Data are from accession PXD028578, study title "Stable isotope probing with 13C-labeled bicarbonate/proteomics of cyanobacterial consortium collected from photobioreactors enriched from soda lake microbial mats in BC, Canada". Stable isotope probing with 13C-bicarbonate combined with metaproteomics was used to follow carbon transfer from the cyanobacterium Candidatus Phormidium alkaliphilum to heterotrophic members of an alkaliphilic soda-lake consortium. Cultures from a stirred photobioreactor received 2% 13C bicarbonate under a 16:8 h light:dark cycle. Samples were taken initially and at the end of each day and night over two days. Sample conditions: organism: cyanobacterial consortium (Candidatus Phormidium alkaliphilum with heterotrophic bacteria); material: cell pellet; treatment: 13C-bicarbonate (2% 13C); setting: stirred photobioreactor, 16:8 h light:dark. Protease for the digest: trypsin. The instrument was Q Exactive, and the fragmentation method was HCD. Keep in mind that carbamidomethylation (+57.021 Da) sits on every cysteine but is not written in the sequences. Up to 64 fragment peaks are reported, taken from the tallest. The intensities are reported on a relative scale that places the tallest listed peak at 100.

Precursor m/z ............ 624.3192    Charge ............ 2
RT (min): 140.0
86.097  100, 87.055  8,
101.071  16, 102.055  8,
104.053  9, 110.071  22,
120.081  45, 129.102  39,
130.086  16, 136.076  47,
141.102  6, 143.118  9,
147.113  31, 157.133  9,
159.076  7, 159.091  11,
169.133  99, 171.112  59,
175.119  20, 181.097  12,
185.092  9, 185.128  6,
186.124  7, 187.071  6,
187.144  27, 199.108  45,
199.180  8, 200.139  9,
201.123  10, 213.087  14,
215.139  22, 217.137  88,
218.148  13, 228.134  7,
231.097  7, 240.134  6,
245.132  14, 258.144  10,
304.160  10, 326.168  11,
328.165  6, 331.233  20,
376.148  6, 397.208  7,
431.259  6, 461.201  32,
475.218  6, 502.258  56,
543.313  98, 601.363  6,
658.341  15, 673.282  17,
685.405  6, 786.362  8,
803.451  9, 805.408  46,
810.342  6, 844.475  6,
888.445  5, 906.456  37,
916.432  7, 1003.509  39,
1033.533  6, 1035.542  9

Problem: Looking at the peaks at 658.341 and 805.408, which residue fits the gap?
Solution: Here the gap is 147.067, a match for phenylalanine (F) with its residue mass of 147.068.

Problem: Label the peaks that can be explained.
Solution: y1 +K (147.113), y2 +A (218.148), y3 +I (331.233), y5 +PD (543.313), y6 +D (658.341), y7 +F (805.408), y8 +T (906.456), y9 +P (1003.509), y9++ (502.258), b2 +LM (245.132), y1-H2O (129.102), y1-NH3 (130.086), y2-H2O (200.139), y2-NH3 (201.123), y8-H2O (888.445), a2 (217.137), int(IA-CO) (157.133), int(PT-CO) (171.112), int(PT-H2O) (181.097), int(DP-CO) (185.092), int(IA) (185.128), int(PT) (199.108), int(DP) (213.087), int(PDI) (326.168), int(PDIA) (397.208), int(PTFD) (461.201), int(PTFDPD) (673.282), L/I immonium (86.097), M immonium (104.053), F immonium (120.081)

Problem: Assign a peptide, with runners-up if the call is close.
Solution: LMPTFDPDIAK - 99%

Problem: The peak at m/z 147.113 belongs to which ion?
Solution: The peak at m/z 147.113 comes from y1, that is, the last residue (K), charge 1+.

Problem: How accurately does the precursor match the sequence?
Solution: The calculated value is m/z 624.3207, and the resulting error is -2.3 ppm.

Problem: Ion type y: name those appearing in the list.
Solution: y1, y2, y3, y5, y6, y7, y8 and y9.

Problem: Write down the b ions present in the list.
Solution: b2.